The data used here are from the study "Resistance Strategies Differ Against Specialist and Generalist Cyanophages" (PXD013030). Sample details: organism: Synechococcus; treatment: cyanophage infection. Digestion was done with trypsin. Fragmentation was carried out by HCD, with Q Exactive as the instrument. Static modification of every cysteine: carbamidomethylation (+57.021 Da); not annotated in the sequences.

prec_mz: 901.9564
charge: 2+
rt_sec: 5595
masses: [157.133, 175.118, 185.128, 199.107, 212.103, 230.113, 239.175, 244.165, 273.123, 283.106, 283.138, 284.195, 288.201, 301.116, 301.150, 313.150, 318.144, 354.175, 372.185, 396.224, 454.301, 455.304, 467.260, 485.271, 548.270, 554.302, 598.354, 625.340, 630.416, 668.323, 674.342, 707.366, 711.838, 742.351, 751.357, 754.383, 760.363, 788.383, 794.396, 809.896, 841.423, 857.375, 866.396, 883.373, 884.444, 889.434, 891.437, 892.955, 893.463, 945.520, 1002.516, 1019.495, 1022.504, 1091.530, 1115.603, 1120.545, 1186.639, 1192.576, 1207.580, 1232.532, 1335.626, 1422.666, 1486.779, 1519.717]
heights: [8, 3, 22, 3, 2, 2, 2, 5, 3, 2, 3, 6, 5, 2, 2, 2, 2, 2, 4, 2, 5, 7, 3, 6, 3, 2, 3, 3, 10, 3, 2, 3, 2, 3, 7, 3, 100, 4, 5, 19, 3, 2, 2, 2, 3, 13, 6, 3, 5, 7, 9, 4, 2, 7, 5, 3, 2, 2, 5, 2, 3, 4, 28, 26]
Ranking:
* AIVPSGASTGAHEAHELR - confident, 99%
Modifications: none
Calculated monoisotopic mass: 1801.9071 Da
Error: -4.9 ppm
Share of listed intensity explained: 59%
Bonds covered: 13 of 17
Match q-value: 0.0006
Order not fixed by the main ion series: A1-I2, G6-A7, G10-A11, H15-E16
Ions assigned:
- 157.133: a2
- 175.118: y1
- 185.128: b2
- 212.103: internal TGA-H2O
- 230.113: internal TGA
- 284.195: b3
- 288.201: y2
- 313.150: internal PSGA
- 554.302: y4
- 625.340: y5
- 668.323: y13²⁺
- 711.838: y14²⁺
- 751.357: y15-H2O²⁺
- 754.383: y6
- 760.363: y15²⁺
- 809.896: y16²⁺
- 891.437: y7
- 892.955: precursor-H2O²⁺
- 893.463: precursor-H2O²⁺ 13C
- 1019.495: y9
- 1120.545: y10
- 1207.580: y11
- 1335.626: y13
- 1422.666: y14
- 1519.717: y15